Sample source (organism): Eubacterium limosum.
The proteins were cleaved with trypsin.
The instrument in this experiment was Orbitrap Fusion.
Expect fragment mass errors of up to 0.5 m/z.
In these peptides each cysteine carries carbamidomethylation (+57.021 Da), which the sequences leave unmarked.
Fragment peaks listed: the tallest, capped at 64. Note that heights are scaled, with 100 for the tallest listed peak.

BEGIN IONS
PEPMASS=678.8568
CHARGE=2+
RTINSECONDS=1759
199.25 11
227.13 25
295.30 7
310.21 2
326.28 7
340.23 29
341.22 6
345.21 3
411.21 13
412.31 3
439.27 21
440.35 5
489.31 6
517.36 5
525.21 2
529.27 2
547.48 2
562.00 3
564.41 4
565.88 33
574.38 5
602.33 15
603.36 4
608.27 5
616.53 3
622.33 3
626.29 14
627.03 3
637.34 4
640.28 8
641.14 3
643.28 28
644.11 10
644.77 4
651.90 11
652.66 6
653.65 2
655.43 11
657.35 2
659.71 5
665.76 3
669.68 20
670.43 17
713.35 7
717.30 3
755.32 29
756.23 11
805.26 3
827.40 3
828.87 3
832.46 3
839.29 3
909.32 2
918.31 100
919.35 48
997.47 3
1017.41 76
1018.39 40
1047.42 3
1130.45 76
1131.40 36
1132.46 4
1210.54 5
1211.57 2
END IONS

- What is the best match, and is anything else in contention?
  ILIVYDDNTYK
Confidence: high

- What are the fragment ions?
  199.25: a2 | 227.13: b2 | 310.21: y2 | 340.23: b3 | 411.21: y3 | 412.31: y3 isotope | 439.27: b4 | 440.35: b4 isotope | 525.21: y4 | 565.88: y9++ | 574.38: a5 | 602.33: b5 | 603.36: b5 isotope | 640.28: y5 | 641.14: y5 isotope | 669.68: precursor-H2O++ | 717.30: b6 | 755.32: y6 | 756.23: y6 isotope | 832.46: b7 | 918.31: y7 | 919.35: y7 isotope | 1017.41: y8 | 1018.39: y8 isotope | 1047.42: b9 | 1130.45: y9 | 1131.40: y9 isotope | 1210.54: b10 | 1211.57: b10 isotope

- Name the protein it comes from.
  3-dehydroquinate synthase (B2M23_04035, A0AAC9QSI9), residues 54 to 64 (not unique: other genes encoding it, 2).